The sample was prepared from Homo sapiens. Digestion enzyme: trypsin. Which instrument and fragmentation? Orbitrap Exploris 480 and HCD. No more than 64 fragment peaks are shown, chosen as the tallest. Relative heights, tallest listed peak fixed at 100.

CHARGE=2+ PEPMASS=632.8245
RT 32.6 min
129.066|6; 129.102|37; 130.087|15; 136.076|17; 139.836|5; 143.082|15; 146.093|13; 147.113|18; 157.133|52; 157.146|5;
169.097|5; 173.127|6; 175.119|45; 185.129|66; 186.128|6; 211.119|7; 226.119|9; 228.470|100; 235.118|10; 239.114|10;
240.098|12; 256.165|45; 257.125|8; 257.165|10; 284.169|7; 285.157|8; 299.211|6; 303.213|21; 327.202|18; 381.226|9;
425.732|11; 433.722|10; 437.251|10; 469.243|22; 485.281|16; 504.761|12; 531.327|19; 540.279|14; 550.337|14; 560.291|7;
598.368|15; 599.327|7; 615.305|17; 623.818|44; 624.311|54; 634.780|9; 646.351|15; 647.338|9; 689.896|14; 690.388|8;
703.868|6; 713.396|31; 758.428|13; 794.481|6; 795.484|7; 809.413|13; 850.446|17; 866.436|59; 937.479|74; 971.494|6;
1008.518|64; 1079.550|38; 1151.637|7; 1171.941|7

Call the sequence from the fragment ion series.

The neutral mass calculated from the precursor m/z 632.8245 and charge 2+ is 1263.634 Da.

Series: y; read from: C-terminus; start: water plus a proton (19.018):
y1 175.119: +156.101 = R
y3 437.251: +262.132 = a gap that may be V + Y (this step gives no order)
y4 550.337: +113.086 = L/I
y5 713.396: +163.059 = Y
y6 850.446: +137.050 = H
y7 937.479: +87.033 = S
y8 1008.518: +71.039 = A
Whole peptide (MH+) minus the last y ion: 256.12 = possibly Q + Q

These singly charged ions give only part of the sequence: [256.12]ASHYL[262.132]R. L = Leu or Ile.

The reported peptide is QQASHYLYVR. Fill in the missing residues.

256.12: QQ, 256.117 by calculation
262.132: YV, 262.132 by calculation
The peptide's calculated mass is 1263.636 Da.

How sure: 0.99
Ions assigned: y7 at 937.479; y8 at 1008.518; prec-NH3^2 at 624.311; y1 at 175.119; prec-H2O^2 at 623.818; y5 at 713.396; y7^2 at 469.243; y6 at 850.446; Y immonium at 136.076; y4 at 550.337; y8^2 at 504.761; b2-NH3 at 240.098; y6^2 at 425.732; y3 at 437.251; y2-NH3 at 257.165; b2-H2O at 239.114; b2 at 257.125; y9-NH3^2 at 560.291
Probably mixed in: RTNIIPVIEDARHPHK (3+, m/z 632.69): y1 at 147.113; y2 at 284.169; y3 at 381.226; b4 at 485.281; b5 at 598.368; b7 at 794.481; b10 at 1151.637